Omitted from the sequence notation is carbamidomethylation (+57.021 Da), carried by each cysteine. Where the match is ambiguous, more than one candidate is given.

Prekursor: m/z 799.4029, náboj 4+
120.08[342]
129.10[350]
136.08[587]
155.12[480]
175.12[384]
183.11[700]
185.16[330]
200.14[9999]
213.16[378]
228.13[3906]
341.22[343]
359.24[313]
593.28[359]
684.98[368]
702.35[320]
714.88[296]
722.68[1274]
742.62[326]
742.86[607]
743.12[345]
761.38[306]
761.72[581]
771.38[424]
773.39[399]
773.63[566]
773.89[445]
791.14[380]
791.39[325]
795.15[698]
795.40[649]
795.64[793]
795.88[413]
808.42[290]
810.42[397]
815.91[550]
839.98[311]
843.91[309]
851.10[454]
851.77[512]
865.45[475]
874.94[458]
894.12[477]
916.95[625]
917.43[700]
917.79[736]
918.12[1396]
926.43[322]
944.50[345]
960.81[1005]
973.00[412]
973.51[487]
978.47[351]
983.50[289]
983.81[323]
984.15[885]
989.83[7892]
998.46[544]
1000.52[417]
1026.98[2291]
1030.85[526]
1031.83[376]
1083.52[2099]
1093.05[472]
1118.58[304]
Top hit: NISEAEEWYKSKVSDLTQAANKNNDALR, 99%
Mods: none; Formula: C136H216N40O49; Bonds covered: 14 of 27; Protein match: Desmin (DES, P17661); Residues: 288-315; Measured neutral mass: 3193.582 Da; Order not fixed by the main ion series: N1-I2, E7-W8, Y9-K10, S11-K12, S14-D15, L16-A20, N21-K22, N23-D25, A26-L27
Peak labels: 175.12 y1, 359.24 y3, 702.35 y6, 944.50 y8, 714.88 y13++, 815.91 y15++, 865.45 y16++, 973.00 y18++, 1118.58 y20++, 851.10 y22+++, 894.12 y23+++, 917.79 y24+++, 960.81 y25+++, 989.83 y26+++, 742.62 y26++++, 228.13 b2, 773.89 b13-H2O++, 200.14 a2, 795.15 prec-NH3++++, 136.08 Y immonium, 742.86 y26++++ isotope, 743.12 y26++++ 2nd isotope, 795.40 prec-NH3++++ isotope, 918.12 y24+++ isotope

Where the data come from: Biological source: Homo sapiens. Experimental condition: material: FFPE prostate tissue; extract: whole cell protein extract; method: super-SILAC spike-in, SAX fractionation, Q Exactive. Digest: trypsin. Fragmentation = HCD.